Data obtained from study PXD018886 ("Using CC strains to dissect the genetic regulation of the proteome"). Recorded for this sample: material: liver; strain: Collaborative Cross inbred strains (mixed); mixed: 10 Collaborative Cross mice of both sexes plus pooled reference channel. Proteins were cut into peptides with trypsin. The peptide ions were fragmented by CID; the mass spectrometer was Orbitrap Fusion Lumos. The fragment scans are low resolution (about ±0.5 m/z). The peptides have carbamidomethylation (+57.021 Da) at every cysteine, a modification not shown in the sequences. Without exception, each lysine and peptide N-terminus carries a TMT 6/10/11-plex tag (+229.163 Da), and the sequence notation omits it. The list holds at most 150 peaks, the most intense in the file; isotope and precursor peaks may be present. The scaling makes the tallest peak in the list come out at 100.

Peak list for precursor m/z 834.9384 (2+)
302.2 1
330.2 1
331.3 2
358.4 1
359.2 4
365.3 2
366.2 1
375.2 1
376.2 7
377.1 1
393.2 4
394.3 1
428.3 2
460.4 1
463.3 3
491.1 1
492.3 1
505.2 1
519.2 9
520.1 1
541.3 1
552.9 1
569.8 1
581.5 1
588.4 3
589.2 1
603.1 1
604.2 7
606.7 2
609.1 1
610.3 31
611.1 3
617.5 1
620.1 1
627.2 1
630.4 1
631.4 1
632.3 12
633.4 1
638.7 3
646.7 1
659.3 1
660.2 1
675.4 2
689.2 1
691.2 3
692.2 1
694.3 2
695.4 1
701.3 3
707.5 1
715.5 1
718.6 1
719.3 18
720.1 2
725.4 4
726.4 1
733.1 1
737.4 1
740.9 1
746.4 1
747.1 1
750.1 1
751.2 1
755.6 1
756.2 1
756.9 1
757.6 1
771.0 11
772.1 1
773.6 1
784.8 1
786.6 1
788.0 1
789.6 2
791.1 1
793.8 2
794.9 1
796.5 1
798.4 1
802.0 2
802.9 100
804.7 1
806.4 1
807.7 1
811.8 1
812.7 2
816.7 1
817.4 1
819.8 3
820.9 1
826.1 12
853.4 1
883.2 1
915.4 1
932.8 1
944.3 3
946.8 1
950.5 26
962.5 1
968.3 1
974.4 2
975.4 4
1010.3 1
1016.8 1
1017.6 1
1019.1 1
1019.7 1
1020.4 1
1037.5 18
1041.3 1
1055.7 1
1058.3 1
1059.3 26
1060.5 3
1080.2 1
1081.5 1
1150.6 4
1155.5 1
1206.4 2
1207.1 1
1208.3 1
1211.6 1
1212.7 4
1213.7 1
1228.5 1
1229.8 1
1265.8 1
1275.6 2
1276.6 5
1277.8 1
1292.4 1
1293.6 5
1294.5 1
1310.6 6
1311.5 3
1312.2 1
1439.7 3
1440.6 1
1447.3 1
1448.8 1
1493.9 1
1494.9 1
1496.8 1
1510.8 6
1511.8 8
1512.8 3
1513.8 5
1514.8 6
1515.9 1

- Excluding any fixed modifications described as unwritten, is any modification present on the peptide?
  No, none.

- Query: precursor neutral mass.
  It comes to 1667.862 Da, via (m/z − 1.00728) × 2.

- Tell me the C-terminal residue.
  Lysine, written K.

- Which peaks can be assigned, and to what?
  {"376.2": "y1+ +K", "463.3": "y2+ +S", "610.3": "y3+ +F", "725.4": "y4+ +D", "950.5": "y6+ +PQ", "1037.5": "y7+ +S", "1150.6": "y8+ +I", "1310.6": "y9+ +C", "519.2": "b2+ +EC", "632.3": "b3+ +I", "719.3": "b4+ +S", "944.3": "b6+ +PQ", "1059.3": "b7+ +D", "1206.4": "b8+ +F", "701.3": "b4-H2O+", "1275.6": "b9-H2O+", "1276.6": "b9-NH3+", "604.2": "a3+", "691.2": "a4+", "826.1": "precursor-H2O++", "377.1": "y1+ iso1", "520.1": "b2+ iso1", "611.1": "y3+ iso1", "633.4": "b3+ iso1", "720.1": "b4+ iso1", "726.4": "y4+ iso1", "1060.5": "b7+ iso1", "1311.5": "y9+ iso1"}

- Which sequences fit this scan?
  ECISPQDFSK (confidence 0.99)

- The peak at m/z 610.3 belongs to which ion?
  m/z 610.3 is y3+: the last 3 residues (FSK), charge 1+.

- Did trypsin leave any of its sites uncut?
  The peptide contains none.

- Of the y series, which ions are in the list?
  y1, y2, y3, y4, y6, y7, y8 and y9.

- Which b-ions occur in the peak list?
  b2, b3, b4, b6, b7 and b8.